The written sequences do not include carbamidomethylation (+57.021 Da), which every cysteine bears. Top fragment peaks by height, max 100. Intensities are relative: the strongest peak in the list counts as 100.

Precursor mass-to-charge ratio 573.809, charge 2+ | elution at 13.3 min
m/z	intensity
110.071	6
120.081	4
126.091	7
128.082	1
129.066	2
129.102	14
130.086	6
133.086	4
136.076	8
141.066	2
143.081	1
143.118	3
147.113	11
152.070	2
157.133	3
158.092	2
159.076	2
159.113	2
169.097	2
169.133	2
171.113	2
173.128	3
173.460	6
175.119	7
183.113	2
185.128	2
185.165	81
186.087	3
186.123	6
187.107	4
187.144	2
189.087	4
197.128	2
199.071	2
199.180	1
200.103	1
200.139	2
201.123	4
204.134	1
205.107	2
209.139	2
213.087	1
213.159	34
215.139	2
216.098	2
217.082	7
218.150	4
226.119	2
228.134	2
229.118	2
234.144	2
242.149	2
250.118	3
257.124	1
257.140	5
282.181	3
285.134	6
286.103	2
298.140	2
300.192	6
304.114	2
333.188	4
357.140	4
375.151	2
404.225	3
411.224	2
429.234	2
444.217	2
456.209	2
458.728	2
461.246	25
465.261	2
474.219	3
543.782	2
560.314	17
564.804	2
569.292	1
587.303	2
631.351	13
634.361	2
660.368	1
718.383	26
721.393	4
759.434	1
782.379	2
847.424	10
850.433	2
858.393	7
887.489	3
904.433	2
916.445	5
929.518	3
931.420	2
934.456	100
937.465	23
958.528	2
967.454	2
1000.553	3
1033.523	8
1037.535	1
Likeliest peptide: IVSESAVGAGTR
Match probability: 0.99
Modified residues: none
Chemical formula: C47H83N15O18
Share of listed intensity explained: 65%
Cleavages seen: 10 of 11
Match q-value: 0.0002
Stretches of unproven order: G10-T11
Identified fragments:
175.12	y1
333.19	y3
404.23	y4
461.25	y5
560.31	y6
631.35	y7
718.38	y8
847.42	y9
934.46	y10
1033.52	y11
213.16	b2
300.19	b3
429.23	b4
587.30	b6
158.09	y1-NH3
444.22	y5-NH3
916.45	y10-H2O
458.73	y10-H2O²⁺
282.18	b3-H2O
411.22	b4-H2O
569.29	b6-H2O
185.17	a2
564.80	p-H2O²⁺
129.07	GA internal
141.07	SA-H2O internal
143.12	AV-CO internal
159.08	SA internal
159.11	VS-CO internal
169.10	VS-H2O internal
171.11	AV internal
186.09	GAG internal
187.11	VS internal
189.09	SE-CO internal
199.07	SE-H2O internal
217.08	SE internal
228.13	AVG internal
286.10	SES-H2O internal
304.11	SES internal
375.15	SESA internal

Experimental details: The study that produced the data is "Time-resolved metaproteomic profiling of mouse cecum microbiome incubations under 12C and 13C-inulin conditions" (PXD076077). Protease used: trypsin. These are HCD spectra acquired on Orbitrap Fusion.